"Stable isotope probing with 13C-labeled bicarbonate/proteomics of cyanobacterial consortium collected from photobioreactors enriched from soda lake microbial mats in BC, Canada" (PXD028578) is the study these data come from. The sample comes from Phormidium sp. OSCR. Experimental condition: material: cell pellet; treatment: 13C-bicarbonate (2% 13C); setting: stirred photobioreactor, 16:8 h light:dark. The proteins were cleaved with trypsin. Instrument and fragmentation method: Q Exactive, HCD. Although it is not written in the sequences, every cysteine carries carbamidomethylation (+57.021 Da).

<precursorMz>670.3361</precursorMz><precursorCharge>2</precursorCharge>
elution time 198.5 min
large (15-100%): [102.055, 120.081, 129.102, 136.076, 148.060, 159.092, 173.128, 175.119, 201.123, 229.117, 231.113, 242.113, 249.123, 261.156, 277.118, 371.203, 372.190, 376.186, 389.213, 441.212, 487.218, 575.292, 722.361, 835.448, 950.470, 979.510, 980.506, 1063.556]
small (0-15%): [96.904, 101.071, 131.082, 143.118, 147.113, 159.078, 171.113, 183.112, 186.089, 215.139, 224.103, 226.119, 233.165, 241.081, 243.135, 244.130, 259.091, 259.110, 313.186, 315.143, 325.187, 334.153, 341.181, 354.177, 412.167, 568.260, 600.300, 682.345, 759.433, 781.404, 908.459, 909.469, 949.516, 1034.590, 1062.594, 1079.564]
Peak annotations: {"147.113": "y1", "261.156": "y2", "389.213": "y3", "575.292": "y4", "722.361": "y5", "835.448": "y6", "950.470": "y7", "1063.556": "y8", "277.118": "b2", "129.102": "y1-H2O", "244.130": "y2-NH3", "371.203": "y3-H2O", "259.110": "b2-H2O", "372.190": "b3-H2O", "487.218": "b4-H2O", "600.300": "b5-H2O", "102.055": "a1", "249.123": "a2", "201.123": "int. LD-CO", "229.117": "int. LD", "315.143": "int. WQ", "334.153": "int. FW", "376.186": "int. FLD", "101.071": "Imm-Q", "120.081": "Imm-F", "159.092": "Imm-W"}
Best hit: EFLDLFWQNK
Conf.: 99%
Mods: none | Calculated monoisotopic mass: 1338.6608 Da | Bonds covered: 8 of 9 | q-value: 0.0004